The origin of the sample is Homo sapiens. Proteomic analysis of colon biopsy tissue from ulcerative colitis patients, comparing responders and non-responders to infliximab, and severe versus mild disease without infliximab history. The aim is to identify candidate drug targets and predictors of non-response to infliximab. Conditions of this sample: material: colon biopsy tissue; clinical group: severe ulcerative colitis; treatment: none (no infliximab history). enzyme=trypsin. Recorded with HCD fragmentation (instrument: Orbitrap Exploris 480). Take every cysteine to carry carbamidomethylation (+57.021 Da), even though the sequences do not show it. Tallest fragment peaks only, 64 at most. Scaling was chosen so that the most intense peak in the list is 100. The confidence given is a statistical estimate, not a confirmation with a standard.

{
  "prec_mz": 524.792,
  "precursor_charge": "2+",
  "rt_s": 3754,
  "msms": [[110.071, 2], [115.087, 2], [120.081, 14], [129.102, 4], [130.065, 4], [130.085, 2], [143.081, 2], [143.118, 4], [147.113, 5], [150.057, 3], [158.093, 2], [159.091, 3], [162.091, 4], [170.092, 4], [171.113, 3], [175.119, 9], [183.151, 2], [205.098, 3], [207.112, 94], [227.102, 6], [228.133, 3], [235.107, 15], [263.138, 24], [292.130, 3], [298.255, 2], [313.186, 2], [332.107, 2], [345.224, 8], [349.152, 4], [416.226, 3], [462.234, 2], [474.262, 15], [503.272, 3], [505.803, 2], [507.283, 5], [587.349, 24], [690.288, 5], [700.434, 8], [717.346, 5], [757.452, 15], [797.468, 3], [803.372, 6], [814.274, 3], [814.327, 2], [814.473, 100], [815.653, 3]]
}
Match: SFGGLLEGIR (confidence 0.99)
Mods: none; Molecular formula: C47H77N13O14; Calculated mass: 1047.5713 Da; Intensity explained: 74%; Bond coverage: 7 of 9; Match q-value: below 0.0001; Stretches of unproven order: S1-F2, G8-I9
Marked peaks:
- 175.119: y1
- 345.224: y3
- 474.262: y4
- 587.349: y5
- 700.434: y6
- 757.452: y7
- 814.473: y8
- 235.107: b2
- 292.130: b3
- 349.152: b4
- 462.234: b5
- 158.093: y1-NH3
- 207.112: a2
- 143.118: int GL-CO
- 171.113: int GL
- 205.098: int FG
- 228.133: int GGL
- 120.081: imm F